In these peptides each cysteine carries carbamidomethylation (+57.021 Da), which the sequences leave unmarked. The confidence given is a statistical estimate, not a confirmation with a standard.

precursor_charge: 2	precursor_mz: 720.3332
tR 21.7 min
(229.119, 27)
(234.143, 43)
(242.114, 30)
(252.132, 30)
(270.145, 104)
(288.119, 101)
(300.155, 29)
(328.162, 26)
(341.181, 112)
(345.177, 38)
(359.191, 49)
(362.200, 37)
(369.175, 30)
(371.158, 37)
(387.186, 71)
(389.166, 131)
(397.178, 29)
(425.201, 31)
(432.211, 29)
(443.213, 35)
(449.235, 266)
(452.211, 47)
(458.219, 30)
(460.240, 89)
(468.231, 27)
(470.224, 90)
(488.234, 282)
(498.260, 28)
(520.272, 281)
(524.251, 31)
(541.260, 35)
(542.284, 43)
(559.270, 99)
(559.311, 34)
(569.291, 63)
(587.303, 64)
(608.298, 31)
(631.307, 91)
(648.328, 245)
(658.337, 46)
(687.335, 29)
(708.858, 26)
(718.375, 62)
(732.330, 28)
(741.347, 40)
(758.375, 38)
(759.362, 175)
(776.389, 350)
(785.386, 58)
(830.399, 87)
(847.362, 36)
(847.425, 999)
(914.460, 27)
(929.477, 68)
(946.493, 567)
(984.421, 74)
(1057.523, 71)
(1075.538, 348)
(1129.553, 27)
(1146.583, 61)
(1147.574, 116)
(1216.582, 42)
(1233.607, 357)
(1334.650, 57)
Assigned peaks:
y(6): 732.330
y(7) +D: 847.362
y(8) +H: 984.421
Leading candidate: IENVHDEEAPMR
Chance of being right: 90%
Competing matches: -
PTMs: none | Molecular formula: C59H94N18O22S | Theoretical neutral mass: 1438.6511 Da | Bonds covered: 3 of 11 | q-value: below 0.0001 | Measured neutral mass: 1438.652 Da

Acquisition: The biological material was derived from Arabidopsis thaliana. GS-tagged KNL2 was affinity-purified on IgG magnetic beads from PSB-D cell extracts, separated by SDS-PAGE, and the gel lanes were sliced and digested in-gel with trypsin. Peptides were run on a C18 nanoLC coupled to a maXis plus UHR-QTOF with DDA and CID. The sample: extract: IgG bead affinity purification, in-gel tryptic digest. The proteins underwent trypsin digestion. The measurements were made on maXis.